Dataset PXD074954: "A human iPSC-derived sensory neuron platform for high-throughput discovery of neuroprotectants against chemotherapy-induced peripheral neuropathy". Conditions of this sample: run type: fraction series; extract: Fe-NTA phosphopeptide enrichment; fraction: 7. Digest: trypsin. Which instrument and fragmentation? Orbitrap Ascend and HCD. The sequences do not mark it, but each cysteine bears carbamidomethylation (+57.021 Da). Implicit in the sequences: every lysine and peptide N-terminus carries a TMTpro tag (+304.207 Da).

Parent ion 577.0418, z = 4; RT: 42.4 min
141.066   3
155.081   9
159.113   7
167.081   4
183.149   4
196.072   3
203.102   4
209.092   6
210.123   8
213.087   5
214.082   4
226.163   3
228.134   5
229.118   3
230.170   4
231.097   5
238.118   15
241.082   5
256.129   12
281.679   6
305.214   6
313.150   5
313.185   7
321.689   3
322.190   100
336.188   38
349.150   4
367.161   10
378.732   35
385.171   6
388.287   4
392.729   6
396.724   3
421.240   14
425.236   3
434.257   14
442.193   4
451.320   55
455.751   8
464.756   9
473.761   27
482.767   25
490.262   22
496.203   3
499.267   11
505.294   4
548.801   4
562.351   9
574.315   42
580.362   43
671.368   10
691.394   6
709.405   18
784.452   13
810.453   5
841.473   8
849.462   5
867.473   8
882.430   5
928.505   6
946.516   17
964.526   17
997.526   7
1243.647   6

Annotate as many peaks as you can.
| m/z | ion |
|---|---|
| 451.320 | y1 |
| 580.362 | y2 |
| 574.315 | b3-H3PO4 |
| 473.761 | y6-H2O²⁺ |
| 482.767 | y6²⁺ |
| 709.405 | y3 |
| 946.516 | y6-H2O |
| 964.526 | y6 |
| 238.118 | int PGT-H2O |
| 434.257 | b1 |
| 784.452 | b5-H3PO4 |
| 256.129 | int PGT |
| 671.368 | b4-H3PO4 |
| 562.351 | y2-H2O |
| 155.081 | int PG |
| 867.473 | y5 |
| 841.473 | b6-H3PO4 |
| 281.679 | y2-H2O²⁺ |
| 305.214 | tag ion |
| 691.394 | y3-H2O |
| 928.505 | b7-H3PO4 |
| 385.171 | int EPGT |
| 1243.647 | b10-H3PO4 |
| 231.097 | int TE |
| 882.430 | b5 |
| 213.087 | int TE-H2O |
| 810.453 | y4 |
| 849.462 | y5-H2O |
| 203.102 | int TE-CO |
| 505.294 | b2 |
| 396.724 | y4-H2O²⁺ |
| 229.118 | int VE |
| 226.163 | y1²⁺ |
| 425.236 | y5-H2O²⁺ |

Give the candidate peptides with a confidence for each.
EAS[Phospho]PLGSSVEPGTEEK
Match confidence: 0.99
Could also be: none

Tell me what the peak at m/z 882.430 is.
What appears at m/z 882.430 is b5, namely the first 5 residues (EASPL), charge 1+.

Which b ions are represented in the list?
b1, b2 and b5.

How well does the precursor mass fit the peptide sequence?
Since the calculated m/z is 577.0419, the error works out to -0.1 ppm.